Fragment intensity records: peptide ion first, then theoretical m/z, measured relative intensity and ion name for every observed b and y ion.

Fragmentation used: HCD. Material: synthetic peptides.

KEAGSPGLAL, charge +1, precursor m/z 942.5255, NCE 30
    627.310, 1000 <b7>
    740.394, 833 <b8>
    329.182, 619 <b3>
    811.431, 619 <b9>
    258.145, 310 <b2>
    386.203, 262 <b4>
    203.139, 190 <y2>
    570.288, 167 <b6>
    316.223, 71 <y3>
    473.235, 71 <b5>
    132.102, 48 <y1>

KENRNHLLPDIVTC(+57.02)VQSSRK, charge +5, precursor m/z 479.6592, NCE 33
    483.245, 1000 <y8++>
    503.283, 948 <b8++>
    446.741, 886 <b7++>
    609.323, 824 <b10++>
    605.337, 495 <y5>
    390.199, 402 <b6++>
    532.779, 371 <y9++>
    147.113, 351 <y1>
    477.278, 320 <y4>
    704.405, 309 <y6>
    665.865, 196 <b11++>
    589.322, 165 <y10++>
    463.910, 124 <y12+++>
    864.436, 124 <y7>
    965.483, 103 <y8>
    646.835, 82 <y11++>
    695.361, 72 <y12++>
    352.706, 62 <y6++>
    390.246, 52 <y3>
    892.475, 52 <b7>
    1005.559, 52 <b8>
    406.551, 41 <b10+++>
    779.391, 41 <b6>
    1064.552, 41 <y9>
    258.145, 31 <b2>
    322.499, 31 <y8+++>
    303.172, 21 <y5++>
    303.214, 21 <y2>
    551.809, 21 <b9++>
    715.399, 21 <b12++>
    239.143, 10 <y4++>
    335.858, 10 <b8+++>
    355.522, 10 <y9+++>
    444.246, 10 <b11+++>

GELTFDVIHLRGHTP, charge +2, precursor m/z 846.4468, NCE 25
    788.915, 1000 <b14++>
    738.391, 364 <b13++>
    817.443, 182 <y7>
    930.527, 182 <y8>
    680.384, 91 <y6>
    753.415, 91 <y13++>

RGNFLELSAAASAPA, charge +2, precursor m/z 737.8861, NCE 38
    187.108, 1000 <y2>
    717.368, 270 <b6>
    988.521, 140 <b9>
    830.452, 90 <b7>
    1217.627, 90 <b12>
    1288.664, 90 <b13>
    588.325, 80 <b5>
    917.484, 80 <b8>
    1059.558, 70 <b10>
    459.246, 60 <b8++>
    258.145, 50 <y3>
    415.730, 50 <b7++>
    475.241, 40 <b4>
    1130.595, 40 <b11>
    494.764, 10 <b9++>

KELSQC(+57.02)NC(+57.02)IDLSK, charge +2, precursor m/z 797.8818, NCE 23
    347.229, 1000 <y3>
    234.145, 900 <y2>
    1248.535, 780 <b10>
    1224.535, 550 <y10>
    147.113, 420 <y1>
    624.771, 410 <b10++>
    733.834, 400 <y12++>
    1361.619, 400 <b11>
    1009.444, 390 <y8>
    1337.619, 370 <y11>
    1448.651, 350 <b12>
    371.229, 340 <b3>
    462.256, 330 <y4>
    849.413, 310 <y7>
    1466.661, 280 <y12>
    724.829, 200 <b12++>
    1133.508, 160 <b9>
    1137.503, 140 <y9>
    746.350, 130 <b6>
    669.313, 120 <y11++>

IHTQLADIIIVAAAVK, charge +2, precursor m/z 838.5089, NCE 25
    251.150, 1000 <b2>
    1425.868, 680 <y14>
    781.967, 500 <y15++>
    1083.677, 470 <y11>
    593.341, 300 <b5>
    352.198, 240 <b3>
    1196.761, 230 <y12>
    1324.820, 210 <y13>
    1012.640, 190 <y10>
    664.378, 160 <b6>
    784.529, 140 <y8>
    480.257, 130 <b4>
    680.403, 120 <b13++>
    779.405, 120 <b7>
    892.489, 110 <b8>
    897.613, 100 <y9>
    1005.573, 100 <b9>
    459.293, 90 <y5>
    644.885, 90 <b12++>
    317.218, 70 <y3>
    671.445, 70 <y7>
    1118.657, 70 <b10>
    1217.725, 70 <b11>
    147.113, 60 <y1>
    388.255, 60 <y4>
    558.361, 60 <y6>
    609.366, 60 <b11++>
    715.922, 60 <b14++>
    246.181, 50 <y2>
    1359.799, 30 <b13>

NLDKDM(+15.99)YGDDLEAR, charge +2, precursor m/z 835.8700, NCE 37
    246.156, 1000 <y2>
    775.358, 975 <y7>
    488.283, 949 <y4>
    938.421, 949 <y8>
    603.310, 747 <y5>
    228.134, 519 <b2>
    175.119, 481 <y1>
    1200.484, 266 <y10>
    586.283, 228 <b5>
    1085.457, 215 <y9>
    343.161, 177 <b3>
    664.793, 177 <y11++>
    718.337, 152 <y6>
    722.306, 139 <y12++>
    375.199, 127 <y3>
    1443.606, 63 <y12>